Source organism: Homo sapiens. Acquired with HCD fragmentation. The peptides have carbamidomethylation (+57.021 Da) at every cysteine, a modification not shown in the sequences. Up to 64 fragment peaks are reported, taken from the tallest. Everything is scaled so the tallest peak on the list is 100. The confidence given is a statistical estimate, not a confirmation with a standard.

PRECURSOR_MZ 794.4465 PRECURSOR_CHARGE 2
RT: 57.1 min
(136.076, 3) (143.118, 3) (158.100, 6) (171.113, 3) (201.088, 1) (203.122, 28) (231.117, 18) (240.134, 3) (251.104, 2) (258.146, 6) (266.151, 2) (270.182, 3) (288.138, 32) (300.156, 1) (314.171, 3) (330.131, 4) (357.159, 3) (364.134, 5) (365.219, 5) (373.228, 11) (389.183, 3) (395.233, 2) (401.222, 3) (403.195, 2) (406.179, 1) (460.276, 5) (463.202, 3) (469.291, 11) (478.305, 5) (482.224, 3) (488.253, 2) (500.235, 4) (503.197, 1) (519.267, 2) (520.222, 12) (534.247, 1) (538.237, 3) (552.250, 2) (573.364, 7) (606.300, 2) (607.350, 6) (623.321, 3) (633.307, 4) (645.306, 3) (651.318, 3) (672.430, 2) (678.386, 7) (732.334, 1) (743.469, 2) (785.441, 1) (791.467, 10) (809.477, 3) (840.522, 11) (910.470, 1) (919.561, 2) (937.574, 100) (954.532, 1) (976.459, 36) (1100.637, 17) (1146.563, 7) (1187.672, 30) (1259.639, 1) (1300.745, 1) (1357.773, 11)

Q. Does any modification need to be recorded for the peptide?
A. No modifications to list.

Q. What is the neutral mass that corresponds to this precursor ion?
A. The neutral mass is 1586.878 Da, from (m/z − 1.00728) × 2.

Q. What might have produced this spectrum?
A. MVGLSYPPAVIEALK (confidence 0.99)

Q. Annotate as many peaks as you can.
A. [(136.076, "immonium Y"), (143.118, "int(GL-CO)"), (171.113, "int(GL)"), (201.088, "int(EA)"), (203.122, "a2+"), (231.117, "b2+"), (240.134, "int(GLS-H2O)"), (251.104, "int(SY)"), (258.146, "int(GLS)"), (266.151, "int(PPA)"), (270.182, "int(VGL)"), (288.138, "b3+"), (314.171, "int(IEA)"), (365.219, "int(PPAV)"), (373.228, "a4+"), (401.222, "b4+"), (460.276, "y4+"), (469.291, "y9++"), (478.305, "int(PPAVI)"), (488.253, "b5+"), (573.364, "y5+"), (607.350, "int(PPAVIE)"), (623.321, "a6+"), (633.307, "b6-H2O+"), (651.318, "b6+"), (672.430, "y6+"), (743.469, "y7+"), (785.441, "prec-H2O++"), (840.522, "y8+"), (919.561, "y9-H2O+"), (937.574, "y9+"), (1100.637, "y10+"), (1187.672, "y11+"), (1300.745, "y12+"), (1357.773, "y13+")]

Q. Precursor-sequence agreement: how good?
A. +2.7 ppm, based on a calculated m/z of 794.4444.

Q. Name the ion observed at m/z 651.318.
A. Ion b6+ is the peak at m/z 651.318: the first 6 residues (MVGLSY), charge 1+.

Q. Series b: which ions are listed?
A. b2, b3, b4, b5 and b6.

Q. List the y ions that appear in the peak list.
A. y4, y5, y6, y7, y8, y9, y10, y11, y12 and y13.